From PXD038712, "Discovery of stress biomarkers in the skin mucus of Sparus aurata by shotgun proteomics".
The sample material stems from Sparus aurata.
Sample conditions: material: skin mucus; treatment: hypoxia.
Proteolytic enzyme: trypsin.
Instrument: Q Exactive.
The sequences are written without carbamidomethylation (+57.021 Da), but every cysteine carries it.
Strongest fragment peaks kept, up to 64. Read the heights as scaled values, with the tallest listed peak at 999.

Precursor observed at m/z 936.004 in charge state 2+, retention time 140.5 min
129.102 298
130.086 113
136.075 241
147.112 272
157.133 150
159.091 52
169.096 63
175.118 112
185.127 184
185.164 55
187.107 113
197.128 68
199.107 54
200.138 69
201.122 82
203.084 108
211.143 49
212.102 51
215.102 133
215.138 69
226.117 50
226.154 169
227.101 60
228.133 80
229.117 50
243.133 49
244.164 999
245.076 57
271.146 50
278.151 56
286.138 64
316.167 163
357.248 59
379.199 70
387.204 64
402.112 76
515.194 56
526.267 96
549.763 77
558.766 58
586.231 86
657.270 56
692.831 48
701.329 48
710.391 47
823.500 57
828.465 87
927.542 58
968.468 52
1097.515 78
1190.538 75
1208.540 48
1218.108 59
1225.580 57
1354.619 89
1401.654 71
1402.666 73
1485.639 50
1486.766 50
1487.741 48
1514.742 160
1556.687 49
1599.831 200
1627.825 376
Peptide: DVAPEFREQLESLIPK
ID confidence: 0.90
Lower-ranked matches: none found
Chemical formula: C84H135N21O27
Theoretical neutral mass: 1869.9836 Da
Intensity explained: 47%
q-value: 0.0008
Species: Sparus aurata
Observed mass: 1869.993 Da
Order not fixed by the main ion series: D1-V2, P4-E8, Q9-S12
Labelled peaks:
129.102 298 y1-H2O
130.086 113 y1-NH3
136.075 241 unknown
147.112 272 y1
157.133 150 unknown
159.091 52 unknown
169.096 63 unknown
175.118 112 unknown
185.127 184 unknown
185.164 55 unknown
187.107 113 a2
197.128 68 unknown
199.107 54 unknown
200.138 69 unknown
201.122 82 unknown
203.084 108 unknown
211.143 49 unknown
212.102 51 unknown
215.102 133 b2
215.138 69 unknown
226.117 50 unknown
226.154 169 y2-H2O
227.101 60 unknown
228.133 80 unknown
229.117 50 unknown
243.133 49 unknown
244.164 999 y2
245.076 57 unknown
271.146 50 unknown
278.151 56 unknown
286.138 64 b3
316.167 163 unknown
357.248 59 y3
379.199 70 unknown
387.204 64 unknown
402.112 76 unknown
515.194 56 unknown
526.267 96 unknown
549.763 77 unknown
558.766 58 unknown
586.231 86 unknown
657.270 56 unknown
692.831 48 unknown
701.329 48 b12++
710.391 47 unknown
823.500 57 unknown
828.465 87 unknown
927.542 58 y8
968.468 52 unknown
1097.515 78 unknown
1190.538 75 unknown
1208.540 48 unknown
1218.108 59 unknown
1225.580 57 unknown
1354.619 89 unknown
1401.654 71 b12
1402.666 73 b12 isotope
1485.639 50 unknown
1486.766 50 unknown
1487.741 48 unknown
1514.742 160 b13
1556.687 49 unknown
1599.831 200 a14
1627.825 376 b14